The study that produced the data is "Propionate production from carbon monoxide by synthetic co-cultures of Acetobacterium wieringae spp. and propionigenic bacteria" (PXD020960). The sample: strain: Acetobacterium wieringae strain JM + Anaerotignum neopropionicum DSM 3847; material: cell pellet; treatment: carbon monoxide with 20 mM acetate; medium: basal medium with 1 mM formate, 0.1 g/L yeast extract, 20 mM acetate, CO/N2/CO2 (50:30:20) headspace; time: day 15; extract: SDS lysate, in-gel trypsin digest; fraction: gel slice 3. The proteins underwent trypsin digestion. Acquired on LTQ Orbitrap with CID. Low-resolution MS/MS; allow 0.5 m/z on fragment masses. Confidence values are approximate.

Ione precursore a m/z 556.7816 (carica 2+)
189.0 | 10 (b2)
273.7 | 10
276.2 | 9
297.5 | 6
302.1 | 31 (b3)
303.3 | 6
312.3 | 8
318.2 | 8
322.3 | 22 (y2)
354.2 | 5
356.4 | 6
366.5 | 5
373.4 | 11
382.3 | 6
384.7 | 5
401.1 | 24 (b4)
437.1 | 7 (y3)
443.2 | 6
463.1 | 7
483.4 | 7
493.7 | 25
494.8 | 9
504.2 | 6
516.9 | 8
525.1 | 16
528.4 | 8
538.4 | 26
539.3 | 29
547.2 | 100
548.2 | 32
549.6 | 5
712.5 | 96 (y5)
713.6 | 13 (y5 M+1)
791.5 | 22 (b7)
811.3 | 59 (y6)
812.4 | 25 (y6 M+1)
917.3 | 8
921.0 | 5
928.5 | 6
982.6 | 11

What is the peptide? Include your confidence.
{"MGIVFQDFR": 0.99}

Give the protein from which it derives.
Cell division ATP-binding protein FtsE (ftsE, A0A1F2PG93, Acetobacterium wieringae), residues 82 to 90.

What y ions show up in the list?
y2, y3, y5 and y6.

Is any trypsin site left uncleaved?
Missed cleavages: none.

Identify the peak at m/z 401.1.
Peak m/z 401.1 -> b4: the first 4 residues (MGIV), charge 1+.